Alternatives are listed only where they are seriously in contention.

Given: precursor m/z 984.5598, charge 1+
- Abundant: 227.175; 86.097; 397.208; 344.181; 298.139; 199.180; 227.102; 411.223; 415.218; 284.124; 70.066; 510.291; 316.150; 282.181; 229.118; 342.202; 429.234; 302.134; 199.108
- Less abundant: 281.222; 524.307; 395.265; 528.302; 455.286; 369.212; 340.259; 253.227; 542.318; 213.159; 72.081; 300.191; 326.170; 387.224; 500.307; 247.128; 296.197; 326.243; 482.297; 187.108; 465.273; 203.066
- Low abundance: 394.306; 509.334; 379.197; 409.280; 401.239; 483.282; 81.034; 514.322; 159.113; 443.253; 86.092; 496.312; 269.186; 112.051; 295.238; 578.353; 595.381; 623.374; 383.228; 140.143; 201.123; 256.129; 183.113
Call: IIIDSVPEV (90%) or LVLESVPDI (10%)
Another sequence also explains some of the peaks.
Matched intensity: 61% | Backbone bonds with an ion: 6 of 8 | Protein match: Zinc fingers and homeoboxes protein 3 (ZHX3, Q9H4I2) | Organism: Homo sapiens | Observed mass: 983.553 Da | Residues whose order the peaks leave open: E8-V9
Fragment ions (top candidate): 247.128 (y2), 344.181 (y3), 443.253 (y4), 227.175 (b2), 340.259 (b3), 455.286 (b4), 542.318 (b5), 229.118 (y2-H2O), 326.170 (y3-H2O), 524.307 (b5-H2O), 623.374 (b6-H2O), 199.180 (a2), 514.322 (a5), 284.124 (int. DSV-H2O), 298.139 (int. IDS-H2O), 302.134 (int. DSV), 316.150 (int. IDS), 342.202 (int. IID), 415.218 (int. IDSV), 429.234 (int. IIDS), 70.066 (P immonium), 72.081 (V immonium), 86.097 (L/I immonium)

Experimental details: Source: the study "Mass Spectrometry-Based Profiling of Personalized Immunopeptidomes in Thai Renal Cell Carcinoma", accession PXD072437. The sample is from Homo sapiens. Conditions of this sample: material: kidney tumour tissue; clinical group: renal cell carcinoma; extract: HLA class I immunopeptides (W6/32 immunoprecipitation); fraction: 5. No protease was added before measurement. Note that the instrument was Q Exactive HF.